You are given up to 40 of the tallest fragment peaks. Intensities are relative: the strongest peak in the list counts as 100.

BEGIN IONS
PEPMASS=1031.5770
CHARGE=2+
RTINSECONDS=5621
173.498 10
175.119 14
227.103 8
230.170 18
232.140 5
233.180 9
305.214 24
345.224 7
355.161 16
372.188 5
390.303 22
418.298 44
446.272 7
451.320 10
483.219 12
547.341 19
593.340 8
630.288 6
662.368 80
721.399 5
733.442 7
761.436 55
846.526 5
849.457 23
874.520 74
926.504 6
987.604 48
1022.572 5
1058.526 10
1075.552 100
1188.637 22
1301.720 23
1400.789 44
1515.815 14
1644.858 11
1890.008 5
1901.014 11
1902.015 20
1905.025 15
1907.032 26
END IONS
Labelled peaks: y1 175.12, y2 232.14, y3 345.22, y4 446.27, y5 593.34, y6 721.40, y7 849.46, y9 1075.55, y10 1188.64, y11 1301.72, y12 1400.79, y13 1515.82, y14 1644.86, b1 418.30, b2 547.34, b3 662.37, b4 761.44, b5 874.52, b6 987.60, y9-NH3 1058.53, a1 390.30, a4 733.44, a5 846.53, parent-H2O^2+ 1022.57, int(PE) 227.10, int(PEQ) 355.16, int(PEQQ) 483.22, int(PEQQF) 630.29, tag ion 305.21
Candidates, best first:
#1 [TMTpro]-LEDVLIPEQQFTLGR (almost certain, 99%)
Elemental formula: C87[13C]7H153N21[15N]2O28
Calculated monoisotopic mass: 2061.1431 Da
Matched intensity: 84%
Cleavages seen: 13 of 14
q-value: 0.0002
Organism: Rattus norvegicus
Observed mass: 2061.139 Da

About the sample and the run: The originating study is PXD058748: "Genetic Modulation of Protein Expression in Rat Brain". The sample is from Rattus norvegicus. Sample conditions: material: whole brain. The protein sample was treated with trypsin for digestion. Fragmentation: HCD; instrument: Orbitrap Fusion.